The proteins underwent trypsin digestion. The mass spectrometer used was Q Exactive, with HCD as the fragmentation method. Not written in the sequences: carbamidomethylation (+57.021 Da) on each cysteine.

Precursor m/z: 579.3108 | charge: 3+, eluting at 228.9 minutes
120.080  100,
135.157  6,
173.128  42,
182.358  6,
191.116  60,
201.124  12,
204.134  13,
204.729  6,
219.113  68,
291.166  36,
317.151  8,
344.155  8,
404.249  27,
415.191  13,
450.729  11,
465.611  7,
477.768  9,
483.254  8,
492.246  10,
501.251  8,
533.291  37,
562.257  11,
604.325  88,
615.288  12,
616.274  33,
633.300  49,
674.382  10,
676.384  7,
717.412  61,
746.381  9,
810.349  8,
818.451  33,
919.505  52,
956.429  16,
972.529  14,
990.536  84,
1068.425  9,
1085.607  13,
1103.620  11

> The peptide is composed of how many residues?
18 amino acid residues.

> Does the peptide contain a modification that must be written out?
No, nothing to report.

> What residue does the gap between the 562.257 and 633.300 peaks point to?
The gap equals 71.043 and corresponds to alanine (A), which has a residue mass of 71.037.

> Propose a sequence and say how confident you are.
FAAGTNAIATTLAELSGK (prob. 0.99)

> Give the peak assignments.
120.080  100 [F immonium],
135.157  6 [?],
173.128  42 [internal LS-CO],
182.358  6 [?],
191.116  60 [a2+],
201.124  12 [internal LS],
204.134  13 [y2+],
204.729  6 [?],
219.113  68 [b2+],
291.166  36 [y3+],
317.151  8 [?],
344.155  8 [internal AGTN],
404.249  27 [y4+],
415.191  13 [?],
450.729  11 [?],
465.611  7 [?],
477.768  9 [?],
483.254  8 [?],
492.246  10 [?],
501.251  8 [?],
533.291  37 [y5+],
562.257  11 [b6+],
604.325  88 [y6+],
615.288  12 [b7-H2O+],
616.274  33 [b7-NH3+],
633.300  49 [b7+],
674.382  10 [?],
676.384  7 [?],
717.412  61 [y7+],
746.381  9 [b8+],
810.349  8 [?],
818.451  33 [y8+],
919.505  52 [y9+],
956.429  16 [?],
972.529  14 [y10-H2O+],
990.536  84 [y10+],
1068.425  9 [?],
1085.607  13 [y11-H2O+],
1103.620  11 [y11+]

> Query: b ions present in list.
b2, b6, b7 and b8.

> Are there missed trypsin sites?
No.

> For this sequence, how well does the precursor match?
A theoretical m/z of 579.3123 puts the error at -2.7 ppm.